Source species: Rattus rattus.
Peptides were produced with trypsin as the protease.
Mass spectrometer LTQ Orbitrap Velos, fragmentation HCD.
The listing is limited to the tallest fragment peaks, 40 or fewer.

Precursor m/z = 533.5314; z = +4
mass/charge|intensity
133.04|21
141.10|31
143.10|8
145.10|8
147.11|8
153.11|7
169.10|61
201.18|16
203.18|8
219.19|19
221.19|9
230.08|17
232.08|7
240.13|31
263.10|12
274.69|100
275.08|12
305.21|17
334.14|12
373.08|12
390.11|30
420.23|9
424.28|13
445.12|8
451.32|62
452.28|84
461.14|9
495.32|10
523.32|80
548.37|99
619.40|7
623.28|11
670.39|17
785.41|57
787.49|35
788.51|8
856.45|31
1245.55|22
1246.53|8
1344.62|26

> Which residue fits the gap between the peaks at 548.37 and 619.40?
The spacing of 71.03 matches alanine (A), whose residue mass is 71.04.

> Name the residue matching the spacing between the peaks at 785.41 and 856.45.
The spacing comes out at 71.04. That corresponds to alanine (A), residue mass 71.04.

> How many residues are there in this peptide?
Number of residues: 14.

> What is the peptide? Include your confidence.
1. [+304.2054]-FAFDAC[+57.0215]NDVPAAPK[+304.2054]: 0.99

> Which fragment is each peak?
133.04 is imm. C(cam) | 141.10 is int(PA-CO) | 169.10 is int(PA) | 230.08 is int(ND) | 232.08 is int(AC[+57.0215]) | 240.13 is int(PAA) | 263.10 is int(FD) | 274.69 is y(2)²⁺ | 275.08 is int(C[+57.0215]N) | 305.21 is cleaved tag | 334.14 is int(AFD) | 390.11 is int(C[+57.0215]ND) | 424.28 is a(1) | 451.32 is y(1) | 452.28 is b(1) | 461.14 is int(DAC[+57.0215]N) | 495.32 is a(2) | 523.32 is b(2) | 548.37 is y(2) | 619.40 is y(3) | 670.39 is b(3) | 785.41 is b(4) | 787.49 is y(5) | 788.51 is y(5) isotope | 856.45 is b(5) | 1245.55 is b(8) | 1344.62 is b(9)

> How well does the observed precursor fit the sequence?
Taking 533.5330 as the calculated m/z, the error equals -3.0 ppm.

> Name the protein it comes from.
Scaffold attachment factor B1 (Safb, O88453, Rattus norvegicus), residues 379 to 392 (shared; other genes: 1).

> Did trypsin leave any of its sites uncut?
There are none.